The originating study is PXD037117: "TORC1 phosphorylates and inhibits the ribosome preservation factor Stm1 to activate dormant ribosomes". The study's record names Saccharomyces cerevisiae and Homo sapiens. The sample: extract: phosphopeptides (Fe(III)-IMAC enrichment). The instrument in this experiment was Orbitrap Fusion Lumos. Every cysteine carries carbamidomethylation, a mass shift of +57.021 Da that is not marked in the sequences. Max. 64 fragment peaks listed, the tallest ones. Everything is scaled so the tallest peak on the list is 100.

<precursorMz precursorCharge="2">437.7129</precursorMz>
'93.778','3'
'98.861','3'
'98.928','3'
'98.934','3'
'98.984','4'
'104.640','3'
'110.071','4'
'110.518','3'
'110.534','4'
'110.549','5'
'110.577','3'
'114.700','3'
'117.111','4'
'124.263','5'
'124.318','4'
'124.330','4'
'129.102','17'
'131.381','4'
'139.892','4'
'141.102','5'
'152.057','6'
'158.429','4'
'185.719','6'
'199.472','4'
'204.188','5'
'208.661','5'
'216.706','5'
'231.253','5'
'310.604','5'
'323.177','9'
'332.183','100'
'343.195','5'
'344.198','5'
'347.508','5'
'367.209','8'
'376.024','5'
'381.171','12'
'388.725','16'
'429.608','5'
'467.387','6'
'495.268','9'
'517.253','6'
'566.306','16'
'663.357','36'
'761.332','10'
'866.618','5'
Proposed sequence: IPAQHT(ph)K
Estimated confidence: very strong, 99%
Explained intensity: 58% | Cleavages seen: 1 of 6 | Measured neutral mass: 873.411 Da | Order not fixed by the main ion series: P2-K7
Ion assignments: 110.071 is H immonium, 129.102 is y1-H2O, 332.183 is y6-H3PO4 2+, 367.209 is y3-H3PO4, 381.171 is y6 2+, 388.725 is parent-H3PO4 2+, 495.268 is y4-H3PO4, 566.306 is y5-H3PO4, 663.357 is y6-H3PO4, 761.332 is y6